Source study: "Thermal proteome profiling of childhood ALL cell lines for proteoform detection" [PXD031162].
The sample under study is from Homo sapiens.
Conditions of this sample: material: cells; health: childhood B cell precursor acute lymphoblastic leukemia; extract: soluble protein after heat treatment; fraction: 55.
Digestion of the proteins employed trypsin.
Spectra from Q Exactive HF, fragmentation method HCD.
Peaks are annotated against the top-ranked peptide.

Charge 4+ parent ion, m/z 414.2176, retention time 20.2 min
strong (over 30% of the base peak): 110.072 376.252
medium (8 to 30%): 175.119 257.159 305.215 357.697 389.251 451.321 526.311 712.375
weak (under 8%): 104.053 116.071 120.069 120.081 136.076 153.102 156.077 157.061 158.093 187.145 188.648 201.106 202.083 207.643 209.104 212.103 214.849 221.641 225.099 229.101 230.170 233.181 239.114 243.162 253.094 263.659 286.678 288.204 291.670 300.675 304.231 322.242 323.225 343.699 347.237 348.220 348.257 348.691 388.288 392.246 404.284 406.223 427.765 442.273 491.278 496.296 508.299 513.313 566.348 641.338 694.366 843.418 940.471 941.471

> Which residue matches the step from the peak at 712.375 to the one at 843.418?
Measured gap 131.043 versus residue mass 131.040: a match to methionine (M).

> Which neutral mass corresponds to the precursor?
It comes to 1652.841 Da, via (m/z − 1.00728) × 4.

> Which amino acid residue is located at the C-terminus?
R, arginine.

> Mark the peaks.
104.053 immonium M | 110.072 immonium H | 158.093 y1-NH3 | 175.119 y1 | 201.106 internal PM-CO | 202.083 internal SN | 212.103 internal NP | 225.099 internal HS | 229.101 internal PM | 239.114 internal HT | 253.094 internal DH | 257.159 b2^2 | 263.659 y4^2 | 288.204 y2 | 291.670 b3-H2O^2 | 300.675 b3^2 | 305.215 cleaved tag | 348.257 a1 | 348.691 b4-H2O^2 | 357.697 b4^2 | 376.252 b1 | 389.251 y3 | 406.223 b5^2 | 508.299 y4-H2O | 513.313 b2 | 526.311 y4 | 641.338 y5 | 694.366 y6-H2O | 712.375 y6 | 843.418 y7 | 940.471 y8

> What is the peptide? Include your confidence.
1) [TMTpro]-AHSNPMADHTLR | almost certain